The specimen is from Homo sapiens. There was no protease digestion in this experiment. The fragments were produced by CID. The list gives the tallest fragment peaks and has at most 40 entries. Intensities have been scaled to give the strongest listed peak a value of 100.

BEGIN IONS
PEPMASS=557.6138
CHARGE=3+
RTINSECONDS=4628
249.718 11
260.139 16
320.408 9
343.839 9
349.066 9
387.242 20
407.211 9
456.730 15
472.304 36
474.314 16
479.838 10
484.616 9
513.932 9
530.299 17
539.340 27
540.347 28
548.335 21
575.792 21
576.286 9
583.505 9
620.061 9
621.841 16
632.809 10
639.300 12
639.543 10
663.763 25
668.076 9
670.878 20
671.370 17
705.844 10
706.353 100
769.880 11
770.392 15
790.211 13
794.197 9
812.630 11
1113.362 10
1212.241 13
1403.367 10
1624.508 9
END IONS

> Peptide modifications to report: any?
No, none.

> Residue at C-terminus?
The residue is asparagine (N).

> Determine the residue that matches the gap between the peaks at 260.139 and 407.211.
Between the peaks lies a gap of 147.072, matching phenylalanine (F), for which the residue mass is 147.068.

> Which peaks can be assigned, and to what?
ion	m/z
y6+	706.353
y10++	575.792
y11++ +N	632.809
y13++ +KF	770.392
y13+++	513.932
b2+ +MK	260.139
b3+ +F	407.211
b12++	705.844
b13++ +K	769.880

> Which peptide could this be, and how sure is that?
MKFNPFVTSDRSKN
Match probability: 99%